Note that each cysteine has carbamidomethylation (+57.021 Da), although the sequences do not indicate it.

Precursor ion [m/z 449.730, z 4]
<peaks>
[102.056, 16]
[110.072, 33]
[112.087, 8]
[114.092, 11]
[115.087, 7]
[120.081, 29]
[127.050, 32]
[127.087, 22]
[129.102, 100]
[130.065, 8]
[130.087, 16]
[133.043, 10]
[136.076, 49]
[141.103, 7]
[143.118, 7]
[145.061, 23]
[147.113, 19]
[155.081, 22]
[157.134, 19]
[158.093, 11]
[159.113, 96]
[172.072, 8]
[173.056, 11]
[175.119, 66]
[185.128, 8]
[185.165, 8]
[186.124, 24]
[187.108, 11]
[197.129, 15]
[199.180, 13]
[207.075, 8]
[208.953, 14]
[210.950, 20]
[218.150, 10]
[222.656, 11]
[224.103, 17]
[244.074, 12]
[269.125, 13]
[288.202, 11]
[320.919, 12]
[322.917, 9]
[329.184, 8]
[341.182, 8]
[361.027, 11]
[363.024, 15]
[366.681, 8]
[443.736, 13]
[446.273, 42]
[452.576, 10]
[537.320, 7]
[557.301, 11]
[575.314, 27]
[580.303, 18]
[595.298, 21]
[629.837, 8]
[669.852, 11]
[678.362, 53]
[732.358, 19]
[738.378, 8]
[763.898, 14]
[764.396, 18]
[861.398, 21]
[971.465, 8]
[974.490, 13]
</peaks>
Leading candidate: DGPGNPLRHNYEGTLR
Match confidence: 90%
Molecular formula: C76H118N26O25
Calculated monoisotopic mass: 1794.8761 Da
Cleavages seen: 9 of 15
Protein match: Ubiquitin carboxyl-terminal hydrolase 7 (USP7, Q93009)
Residues: 847-862
Protein's organism: Homo sapiens
Measured neutral mass: 1794.891 Da
Residues the ladder does not order: D1-G2, G4-N5, L7-N10, G13-T14
Annotation:
<peaks>
[102.056, 16] [immonium E]
[110.072, 33] [immonium H]
[112.087, 8] [immonium R-NH3]
[114.092, 11] [n/a]
[115.087, 7] [n/a]
[120.081, 29] [n/a]
[127.050, 32] [n/a]
[127.087, 22] [n/a]
[129.102, 100] [n/a]
[130.065, 8] [n/a]
[130.087, 16] [n/a]
[133.043, 10] [n/a]
[136.076, 49] [immonium Y]
[141.103, 7] [n/a]
[143.118, 7] [n/a]
[145.061, 23] [a2]
[147.113, 19] [n/a]
[155.081, 22] [n/a]
[157.134, 19] [n/a]
[158.093, 11] [y1-NH3]
[159.113, 96] [n/a]
[172.072, 8] [n/a]
[173.056, 11] [b2]
[175.119, 66] [y1]
[185.128, 8] [n/a]
[185.165, 8] [n/a]
[186.124, 24] [y3-H2O²⁺]
[187.108, 11] [n/a]
[197.129, 15] [n/a]
[199.180, 13] [n/a]
[207.075, 8] [n/a]
[208.953, 14] [n/a]
[210.950, 20] [n/a]
[218.150, 10] [n/a]
[222.656, 11] [n/a]
[224.103, 17] [n/a]
[244.074, 12] [n/a]
[269.125, 13] [int. PGN]
[288.202, 11] [y2]
[320.919, 12] [n/a]
[322.917, 9] [n/a]
[329.184, 8] [n/a]
[341.182, 8] [n/a]
[361.027, 11] [n/a]
[363.024, 15] [n/a]
[366.681, 8] [n/a]
[443.736, 13] [n/a]
[446.273, 42] [y4]
[452.576, 10] [y11³⁺]
[537.320, 7] [n/a]
[557.301, 11] [y5-H2O]
[575.314, 27] [y5]
[580.303, 18] [n/a]
[595.298, 21] [n/a]
[629.837, 8] [y10²⁺]
[669.852, 11] [y11-NH3²⁺]
[678.362, 53] [y11²⁺]
[732.358, 19] [n/a]
[738.378, 8] [y6]
[763.898, 14] [y13²⁺]
[764.396, 18] [y13²⁺+i]
[861.398, 21] [n/a]
[971.465, 8] [y8-H2O]
[974.490, 13] [n/a]
</peaks>

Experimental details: Source species: Homo sapiens. Experimental condition: material: peripheral blood mononuclear cells; treatment: inflammatory stimulation; extract: cytoplasmic protein fraction; method: Q Exactive, shotgun LC-MS/MS. The proteins were cleaved with trypsin. Fragmentation type: HCD.